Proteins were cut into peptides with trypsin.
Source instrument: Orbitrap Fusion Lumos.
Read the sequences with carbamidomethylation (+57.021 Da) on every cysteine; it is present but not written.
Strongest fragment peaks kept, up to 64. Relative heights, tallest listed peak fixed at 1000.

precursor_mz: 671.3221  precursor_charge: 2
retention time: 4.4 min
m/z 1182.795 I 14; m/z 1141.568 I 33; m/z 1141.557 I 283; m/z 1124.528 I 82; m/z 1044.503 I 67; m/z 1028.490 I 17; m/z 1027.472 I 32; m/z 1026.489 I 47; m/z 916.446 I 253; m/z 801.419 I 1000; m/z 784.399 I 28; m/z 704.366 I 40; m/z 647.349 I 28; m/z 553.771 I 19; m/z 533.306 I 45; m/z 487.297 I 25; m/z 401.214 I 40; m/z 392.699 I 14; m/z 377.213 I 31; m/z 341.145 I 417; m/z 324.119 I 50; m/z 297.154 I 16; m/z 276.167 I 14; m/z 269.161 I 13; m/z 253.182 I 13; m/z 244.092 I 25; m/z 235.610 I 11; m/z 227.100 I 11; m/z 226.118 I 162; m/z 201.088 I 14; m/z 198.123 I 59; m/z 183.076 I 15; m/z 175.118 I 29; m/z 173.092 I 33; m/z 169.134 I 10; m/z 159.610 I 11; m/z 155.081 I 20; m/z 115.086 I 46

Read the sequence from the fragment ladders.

The precursor at m/z 671.3221 with charge 2+ has a neutral mass of 1340.630 Da.

Here is the y series, read from the C-terminus and starting from water plus a proton (19.018):
y1 175.118: +156.100 = R
y2 276.167: +101.049 = T
y3 377.213: +101.046 = T
y ion 533.306: +156.093 = a gap (could be R, or G + V, in either order)
y ion 647.349: +114.043 = N
y ion 704.366: +57.017 = G
y ion 801.419: +97.053 = P
y ion 916.446: +115.027 = D
y ion 1044.503: +128.057 = Q
y ion 1141.557: +97.054 = P
Beyond the last y ion, up to the whole peptide (MH+): 200.08 = a gap (could be A + E, in either order)

Sequence with mass gaps: {200.08}PQDPGN{156.093}TTR.

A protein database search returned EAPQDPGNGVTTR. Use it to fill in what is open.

200.08 Da is EA, whose residues add up to 200.080.
156.093 Da is GV, whose residues add up to 156.090.
Total: 1340.632 Da calculated, 1340.630 Da from the precursor.

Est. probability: 0.99
Assigned peaks: 801.42 [y8+]; 341.15 [internal PQD]; 1141.56 [y11+]; 916.45 [y9+]; 226.12 [internal PQ]; 1124.53 [y11-NH3+]; 1044.50 [y10+]; 198.12 [internal PQ-CO]; 1026.49 [y10-H2O+]; 533.31 [y5+]; 401.21 [y8++]; 704.37 [y7+]; 173.09 [a2+]; 1027.47 [y10-NH3+]; 377.21 [y3+]; 175.12 [y1+]; 647.35 [y6+]; 784.40 [y8-NH3+]; 244.09 [internal QD]; 155.08 [internal PG]; 297.15 [internal APQ]; 183.08 [b2-H2O+]; 201.09 [b2+]; 276.17 [y2+]; 392.70 [y8-NH3++]